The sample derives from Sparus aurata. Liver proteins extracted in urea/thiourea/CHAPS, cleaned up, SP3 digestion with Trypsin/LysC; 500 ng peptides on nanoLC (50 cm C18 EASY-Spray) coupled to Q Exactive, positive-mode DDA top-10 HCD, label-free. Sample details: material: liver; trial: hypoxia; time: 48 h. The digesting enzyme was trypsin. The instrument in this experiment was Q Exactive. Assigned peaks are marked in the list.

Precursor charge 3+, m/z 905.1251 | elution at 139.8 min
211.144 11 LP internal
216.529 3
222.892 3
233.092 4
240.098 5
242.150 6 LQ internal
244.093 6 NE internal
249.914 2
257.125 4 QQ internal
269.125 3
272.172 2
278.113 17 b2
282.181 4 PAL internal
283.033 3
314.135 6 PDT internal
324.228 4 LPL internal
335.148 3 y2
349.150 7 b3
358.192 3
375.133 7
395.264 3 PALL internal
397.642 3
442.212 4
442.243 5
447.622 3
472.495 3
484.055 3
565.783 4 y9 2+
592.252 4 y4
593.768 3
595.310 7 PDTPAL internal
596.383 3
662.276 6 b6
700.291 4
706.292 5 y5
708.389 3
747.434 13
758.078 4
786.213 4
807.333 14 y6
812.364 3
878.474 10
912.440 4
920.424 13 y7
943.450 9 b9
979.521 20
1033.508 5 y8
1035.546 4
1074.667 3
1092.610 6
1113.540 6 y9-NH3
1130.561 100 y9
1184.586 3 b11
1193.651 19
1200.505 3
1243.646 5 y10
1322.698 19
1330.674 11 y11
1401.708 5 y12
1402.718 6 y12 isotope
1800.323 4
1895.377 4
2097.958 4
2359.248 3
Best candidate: YNAPDTPALLQQASLPLLTNEQC(+57.02)R (high)
Modified residues: carbamidomethylation on C23; Elemental formula: C117H189N33O39S; Calculated mass: 2712.3541 Da; Mass error: -0.2 ppm; Bonds covered: 15 of 23; Observed mass: 2712.353 Da; Order taken from the database: Y1-N2, P4-T6, P7-L9, L10-Q11, E21-Q22, C23-R24